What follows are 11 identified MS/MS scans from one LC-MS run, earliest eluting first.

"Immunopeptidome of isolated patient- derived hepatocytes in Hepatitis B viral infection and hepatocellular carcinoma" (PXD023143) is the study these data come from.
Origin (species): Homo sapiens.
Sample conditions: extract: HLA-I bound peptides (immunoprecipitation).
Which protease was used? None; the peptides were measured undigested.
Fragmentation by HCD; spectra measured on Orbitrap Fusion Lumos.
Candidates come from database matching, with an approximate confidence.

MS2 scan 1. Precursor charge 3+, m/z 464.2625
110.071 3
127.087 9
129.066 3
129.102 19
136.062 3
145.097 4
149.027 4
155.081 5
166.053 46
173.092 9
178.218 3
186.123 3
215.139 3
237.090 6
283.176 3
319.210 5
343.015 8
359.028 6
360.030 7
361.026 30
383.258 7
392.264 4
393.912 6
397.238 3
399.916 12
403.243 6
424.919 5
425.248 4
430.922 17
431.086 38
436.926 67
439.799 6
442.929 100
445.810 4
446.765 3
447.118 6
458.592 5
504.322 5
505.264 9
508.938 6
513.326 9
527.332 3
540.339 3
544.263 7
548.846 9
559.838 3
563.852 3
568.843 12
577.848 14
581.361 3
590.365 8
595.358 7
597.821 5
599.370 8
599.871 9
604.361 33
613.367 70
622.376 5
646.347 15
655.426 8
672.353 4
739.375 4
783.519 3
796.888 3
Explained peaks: 166.053 y1, 173.092 y2-CH4SO, 215.139 a2, 237.090 y2, 319.210 b5-H2O²⁺, 383.258 b6-H2O²⁺, 392.264 b6²⁺, 439.799 b7-H2O²⁺, 442.929 prec-CH4SO³⁺, 504.322 b8-H2O²⁺, 513.326 b8²⁺, 527.332 b4, 544.263 y5-CH4SO, 568.843 b9-H2O²⁺, 577.848 b9²⁺, 604.361 b10-H2O²⁺, 613.367 b10²⁺, 655.426 b5, 672.353 y6-CH4SO, 783.519 b6
Best hit: ELRKKKIEEAM(+15.99)
Match confidence: strong
Not ruled out: KRLKEKLEAEM(+15.99) [very weak]
Formula: C59H107N17O19S
Theoretical neutral mass: 1389.7650 Da
Observed mass: 1389.766 Da
Order not fixed by the main ion series: E1-K4, I7-E8

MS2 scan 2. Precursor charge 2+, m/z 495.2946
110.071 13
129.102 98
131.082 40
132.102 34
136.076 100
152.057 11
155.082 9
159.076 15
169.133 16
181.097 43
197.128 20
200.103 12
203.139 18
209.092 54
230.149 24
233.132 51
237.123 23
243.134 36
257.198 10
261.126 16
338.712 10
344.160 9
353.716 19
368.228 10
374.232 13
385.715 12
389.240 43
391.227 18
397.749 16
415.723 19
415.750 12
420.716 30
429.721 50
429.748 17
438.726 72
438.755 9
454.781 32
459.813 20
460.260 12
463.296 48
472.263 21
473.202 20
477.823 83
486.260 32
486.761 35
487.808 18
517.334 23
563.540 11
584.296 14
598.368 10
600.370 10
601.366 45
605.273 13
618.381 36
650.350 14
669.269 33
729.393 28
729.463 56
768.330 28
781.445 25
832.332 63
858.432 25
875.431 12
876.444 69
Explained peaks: 132.102 y1, 197.128 b2-CH4SO, 203.139 y2, 233.132 a2, 261.126 b2, 385.715 b7-NH3²⁺, 429.748 b8²⁺, 460.260 b4, 463.296 prec-CH4SO²⁺, 601.366 y6, 729.463 y7
Best hit: M(+15.99)LKAKAQAL
Match confidence: strong
Formula: C43H80N12O12S
Theoretical neutral mass: 988.5739 Da
Observed mass: 988.575 Da
Order not fixed by the main ion series: M1-L2, K5-Q7

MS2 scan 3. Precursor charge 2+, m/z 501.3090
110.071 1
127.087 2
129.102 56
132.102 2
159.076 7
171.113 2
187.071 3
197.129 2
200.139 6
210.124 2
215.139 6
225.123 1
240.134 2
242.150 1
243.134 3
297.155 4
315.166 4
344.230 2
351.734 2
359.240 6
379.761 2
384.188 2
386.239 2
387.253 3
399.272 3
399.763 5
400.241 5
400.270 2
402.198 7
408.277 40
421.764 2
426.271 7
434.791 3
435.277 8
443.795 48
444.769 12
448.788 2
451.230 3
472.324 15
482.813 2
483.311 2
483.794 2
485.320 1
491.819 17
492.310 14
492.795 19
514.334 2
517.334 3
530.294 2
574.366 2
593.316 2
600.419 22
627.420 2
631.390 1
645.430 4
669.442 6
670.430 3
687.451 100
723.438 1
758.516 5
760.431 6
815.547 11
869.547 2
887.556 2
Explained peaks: 132.102 y1, 159.076 a2, 187.071 b2, 200.139 int AK, 297.155 b3-H2O, 315.166 b3, 344.230 y6²⁺, 359.240 y3, 384.188 b4-H2O, 399.272 y7-H2O²⁺, 399.763 y7-NH3²⁺, 400.241 b7²⁺, 402.198 b4, 408.277 y7²⁺, 434.791 y8-H2O²⁺, 443.795 y8²⁺, 472.324 y4, 485.320 int SKIR, 492.795 prec-NH3²⁺, 530.294 b5, 600.419 y5, 669.442 y6-H2O, 670.430 y6-NH3, 687.451 y6, 815.547 y7
Best hit: DAKSKIRAL
Match confidence: very strong
Formula: C43H80N14O13
Theoretical neutral mass: 1000.6029 Da
Observed mass: 1000.603 Da
Order not fixed by the main ion series: none

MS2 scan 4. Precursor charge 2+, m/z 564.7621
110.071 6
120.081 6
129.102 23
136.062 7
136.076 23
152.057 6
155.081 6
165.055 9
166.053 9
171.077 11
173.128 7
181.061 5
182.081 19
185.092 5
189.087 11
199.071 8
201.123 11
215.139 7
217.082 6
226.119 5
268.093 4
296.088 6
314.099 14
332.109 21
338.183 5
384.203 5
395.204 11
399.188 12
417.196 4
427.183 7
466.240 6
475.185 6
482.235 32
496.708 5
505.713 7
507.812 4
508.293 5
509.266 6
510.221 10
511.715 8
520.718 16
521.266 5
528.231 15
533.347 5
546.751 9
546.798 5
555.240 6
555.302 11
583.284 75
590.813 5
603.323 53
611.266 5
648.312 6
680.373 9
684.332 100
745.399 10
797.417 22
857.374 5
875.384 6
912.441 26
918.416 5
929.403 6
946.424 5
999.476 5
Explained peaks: 136.076 immonium Y, 182.081 y1, 189.087 a2, 199.071 b2-H2O, 215.139 int LT, 217.082 b2, 314.099 b3-H2O, 332.109 b3, 338.183 y2, 395.204 y3, 417.196 int SDLT, 427.183 b4-H2O, 482.235 y4, 528.231 b5-H2O, 583.284 y5, 684.332 y6, 797.417 y7, 912.441 y8, 999.476 y9
Best hit: ESDLTTSGRY
Match confidence: very strong
Formula: C46H73N13O20
Theoretical neutral mass: 1127.5095 Da
Observed mass: 1127.510 Da
Order not fixed by the main ion series: none

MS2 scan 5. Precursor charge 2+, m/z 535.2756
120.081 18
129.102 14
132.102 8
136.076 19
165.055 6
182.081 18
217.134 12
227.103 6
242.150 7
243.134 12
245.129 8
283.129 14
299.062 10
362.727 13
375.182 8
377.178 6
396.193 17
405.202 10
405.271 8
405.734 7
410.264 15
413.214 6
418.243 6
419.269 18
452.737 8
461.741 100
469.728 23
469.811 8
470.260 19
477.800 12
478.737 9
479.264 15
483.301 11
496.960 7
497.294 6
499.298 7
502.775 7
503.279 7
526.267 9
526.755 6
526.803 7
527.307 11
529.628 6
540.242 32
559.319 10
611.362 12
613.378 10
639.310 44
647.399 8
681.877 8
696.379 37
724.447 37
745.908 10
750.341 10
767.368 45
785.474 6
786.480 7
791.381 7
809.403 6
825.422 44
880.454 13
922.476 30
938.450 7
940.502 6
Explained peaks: 120.081 immonium F, 132.102 y1, 217.134 a2, 227.103 int PE, 243.134 y2-H2O, 245.129 b2, 405.202 b7²⁺, 413.214 y7²⁺, 452.737 y8-H2O²⁺, 461.741 y8²⁺, 469.728 b8²⁺, 526.267 prec-H2O²⁺, 559.319 y5, 696.379 y6, 809.403 b7, 825.422 y7, 922.476 y8, 938.450 b8
Best hit: FPEHRAAEI
Match confidence: very strong
Formula: C48H72N14O14
Theoretical neutral mass: 1068.5352 Da
Observed mass: 1068.537 Da
Order not fixed by the main ion series: R5-A7

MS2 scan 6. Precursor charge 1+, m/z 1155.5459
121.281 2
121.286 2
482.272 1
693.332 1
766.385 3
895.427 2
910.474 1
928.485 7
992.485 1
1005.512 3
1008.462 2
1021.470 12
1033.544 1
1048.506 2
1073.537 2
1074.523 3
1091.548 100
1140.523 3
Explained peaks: 482.272 b4-CH4SO, 766.385 y6, 895.427 y7, 910.474 b8-CH4SO, 1091.548 prec-CH4SO
Best hit: LM(+15.99)ERNNLSY
Match confidence: strong
Formula: C48H78N14O17S
Theoretical neutral mass: 1154.5390 Da
Observed mass: 1154.539 Da
Order not fixed by the main ion series: L1-M2, R4-Y9

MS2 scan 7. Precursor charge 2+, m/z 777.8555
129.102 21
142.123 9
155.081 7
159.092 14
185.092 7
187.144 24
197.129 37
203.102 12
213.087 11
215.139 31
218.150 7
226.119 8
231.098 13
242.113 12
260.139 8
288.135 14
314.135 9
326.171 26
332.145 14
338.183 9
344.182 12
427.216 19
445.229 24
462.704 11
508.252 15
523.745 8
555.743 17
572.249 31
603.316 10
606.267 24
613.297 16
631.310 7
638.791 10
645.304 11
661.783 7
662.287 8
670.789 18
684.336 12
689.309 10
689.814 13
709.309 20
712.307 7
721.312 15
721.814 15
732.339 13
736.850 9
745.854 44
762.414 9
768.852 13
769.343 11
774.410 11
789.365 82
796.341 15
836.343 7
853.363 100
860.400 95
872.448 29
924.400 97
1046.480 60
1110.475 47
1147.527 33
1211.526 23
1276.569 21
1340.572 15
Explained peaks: 159.092 immonium W, 187.144 a2, 197.129 b2-H2O, 203.102 int TE-CO, 213.087 int TE-H2O, 215.139 b2, 231.098 int TE, 260.139 int TW-CO, 288.135 int TW, 314.135 int TET-H2O, 326.171 b3-H2O, 332.145 int TET, 338.183 y2, 344.182 b3, 427.216 b4-H2O, 445.229 b4, 462.704 y8²⁺, 508.252 y4-CH4SO, 523.745 y9-CH4SO²⁺, 555.743 y9²⁺, 572.249 y4, 603.316 a5, 606.267 y10²⁺, 613.297 b5-H2O, 631.310 b5, 638.791 y11-CH4SO²⁺, 661.783 y11-H2O²⁺, 662.287 y11-H2O²⁺ M+1, 670.789 y11²⁺, 684.336 b6-H2O, 689.309 y12-CH4SO²⁺, 689.814 y12-CH4SO²⁺ M+1, 709.309 y5, 712.307 y12-H2O²⁺, 721.312 y12²⁺, 721.814 y12²⁺ M+1, 732.339 y6-CH4SO, 745.854 prec-CH4SO²⁺, 768.852 prec-H2O²⁺, 769.343 prec-NH3²⁺, 789.365 y7-CH4SO, 796.341 y6, 836.343 y7-NH3, 853.363 y7, 860.400 y8-CH4SO, 924.400 y8, 1046.480 y9-CH4SO, 1110.475 y9, 1147.527 y10-CH4SO, 1211.526 y10, 1276.569 y11-CH4SO, 1340.572 y11
Best hit: LTETWAGSHSM(+15.99)RY
Match confidence: very strong
Formula: C67H99N19O22S
Theoretical neutral mass: 1553.6933 Da
Observed mass: 1553.696 Da
Order not fixed by the main ion series: S10-M11, R12-Y13

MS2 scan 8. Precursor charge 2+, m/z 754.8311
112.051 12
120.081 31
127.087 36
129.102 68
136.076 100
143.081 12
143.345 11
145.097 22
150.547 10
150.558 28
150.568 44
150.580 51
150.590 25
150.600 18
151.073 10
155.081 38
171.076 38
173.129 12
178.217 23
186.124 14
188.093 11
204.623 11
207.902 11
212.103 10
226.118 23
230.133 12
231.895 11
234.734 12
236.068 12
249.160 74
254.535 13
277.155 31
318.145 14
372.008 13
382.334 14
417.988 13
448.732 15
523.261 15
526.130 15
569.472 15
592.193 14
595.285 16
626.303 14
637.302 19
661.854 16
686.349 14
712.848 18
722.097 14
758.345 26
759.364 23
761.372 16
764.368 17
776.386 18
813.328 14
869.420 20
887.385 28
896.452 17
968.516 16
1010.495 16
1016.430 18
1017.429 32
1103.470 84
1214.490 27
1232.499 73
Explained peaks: 136.076 immonium Y, 249.160 a2, 277.155 b2, 595.285 y4, 758.345 y5, 887.385 y6, 1016.430 y7, 1103.470 y8, 1214.490 y9-H2O, 1232.499 y9
Best hit: YLESEEYQERY
Match confidence: very strong
Formula: C67H93N15O25
Theoretical neutral mass: 1507.6467 Da
Observed mass: 1507.648 Da
Order not fixed by the main ion series: Y1-L2, Q8-Y11

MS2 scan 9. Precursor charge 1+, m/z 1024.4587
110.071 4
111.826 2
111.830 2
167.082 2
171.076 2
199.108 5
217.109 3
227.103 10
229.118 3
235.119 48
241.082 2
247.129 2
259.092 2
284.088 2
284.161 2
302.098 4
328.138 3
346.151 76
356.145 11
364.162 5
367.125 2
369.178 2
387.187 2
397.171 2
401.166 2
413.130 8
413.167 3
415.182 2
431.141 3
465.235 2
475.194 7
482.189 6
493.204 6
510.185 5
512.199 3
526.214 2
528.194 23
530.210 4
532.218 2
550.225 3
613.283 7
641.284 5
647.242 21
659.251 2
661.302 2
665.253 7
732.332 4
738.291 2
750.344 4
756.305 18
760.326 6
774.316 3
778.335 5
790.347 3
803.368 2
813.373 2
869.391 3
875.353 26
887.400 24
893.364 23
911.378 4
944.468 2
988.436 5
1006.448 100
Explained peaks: 110.071 immonium H, 199.108 int PE-CO, 227.103 int PE, 229.118 y2-H2O, 235.119 b2, 241.082 int EE-H2O, 247.129 y2, 259.092 int EE, 284.088 int EGD-H2O, 302.098 int EGD, 356.145 int PEE, 364.162 b3, 401.166 int GDLD, 413.167 int PEEG, 415.182 int EGDL, 431.141 int EEGD, 475.194 b4-H2O, 493.204 b4, 528.194 int PEEGD, 532.218 b5-H2O, 550.225 b5, 647.242 b6-H2O, 661.302 y6, 665.253 b6, 750.344 a7, 760.326 b7-H2O, 778.335 b7, 790.347 y7, 869.391 y8-H2O, 875.353 b8-H2O, 887.400 y8, 893.364 b8, 1006.448 prec-H2O
Best hit: HPEEGDLDL
Match confidence: very strong
Formula: C43H65N11O18
Theoretical neutral mass: 1023.4509 Da
Observed mass: 1023.451 Da
Order not fixed by the main ion series: none

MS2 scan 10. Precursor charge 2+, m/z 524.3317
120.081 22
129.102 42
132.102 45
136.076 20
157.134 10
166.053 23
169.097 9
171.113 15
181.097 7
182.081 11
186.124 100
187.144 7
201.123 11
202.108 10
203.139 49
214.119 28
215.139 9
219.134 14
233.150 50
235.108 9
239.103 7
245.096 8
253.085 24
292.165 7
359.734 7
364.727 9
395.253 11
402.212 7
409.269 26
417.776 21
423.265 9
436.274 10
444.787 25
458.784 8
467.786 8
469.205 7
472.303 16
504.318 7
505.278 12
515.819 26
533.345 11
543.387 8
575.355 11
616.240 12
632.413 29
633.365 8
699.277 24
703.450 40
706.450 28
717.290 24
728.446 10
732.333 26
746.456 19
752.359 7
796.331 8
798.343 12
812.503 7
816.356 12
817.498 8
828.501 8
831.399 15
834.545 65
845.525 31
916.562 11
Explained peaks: 132.102 y1, 136.076 immonium Y, 171.113 int VA, 186.124 a2, 203.139 y2, 214.119 b2, 292.165 int KY, 364.727 b6-H2O²⁺, 417.776 y7²⁺, 423.265 b7²⁺, 458.784 b8²⁺, 504.318 int YKIV, 505.278 b4, 515.819 prec-NH3²⁺, 533.345 int KYKI, 543.387 y5, 706.450 y6, 728.446 b6-H2O, 746.456 b6, 828.501 b7-NH3, 834.545 y7, 845.525 b7, 916.562 b8
Best hit: NVKYKIVAI
Match confidence: very strong
Formula: C50H86N12O12
Theoretical neutral mass: 1046.6488 Da
Observed mass: 1046.649 Da
Order not fixed by the main ion series: N1-V2, K5-I6

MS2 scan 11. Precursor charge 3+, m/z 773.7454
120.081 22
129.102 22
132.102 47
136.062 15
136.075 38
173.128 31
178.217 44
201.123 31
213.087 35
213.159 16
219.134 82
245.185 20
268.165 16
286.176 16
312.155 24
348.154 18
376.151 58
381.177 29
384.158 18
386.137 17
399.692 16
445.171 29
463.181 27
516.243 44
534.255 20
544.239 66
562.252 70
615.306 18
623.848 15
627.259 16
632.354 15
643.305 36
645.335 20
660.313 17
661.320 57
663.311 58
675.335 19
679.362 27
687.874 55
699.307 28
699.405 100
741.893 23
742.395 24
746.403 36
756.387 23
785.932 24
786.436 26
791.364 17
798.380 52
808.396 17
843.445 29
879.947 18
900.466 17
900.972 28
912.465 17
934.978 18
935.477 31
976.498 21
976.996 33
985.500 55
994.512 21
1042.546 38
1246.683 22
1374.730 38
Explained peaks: 132.102 y1, 136.075 immonium Y, 201.123 y2-H2O, 219.134 y2, 312.155 int PVD, 623.848 b10²⁺, 663.311 b5, 679.362 b11-NH3²⁺, 687.874 b11²⁺, 785.932 b13²⁺, 786.436 b13²⁺ M+1, 791.364 b6, 843.445 b14²⁺, 900.466 b15²⁺, 900.972 b15²⁺ M+1, 934.978 b16-H2O²⁺, 935.477 b16-NH3²⁺, 985.500 b17-H2O²⁺, 994.512 b17²⁺, 1042.546 b18-NH3²⁺, 1246.683 b10, 1374.730 b11
Best hit: RDIYDQKLTLQPVDNSTISL
Match confidence: very strong
Formula: C101H167N27O35
Theoretical neutral mass: 2318.2118 Da
Observed mass: 2318.214 Da
Order not fixed by the main ion series: R1-D5, K7-L10, P12-V13, S16-T17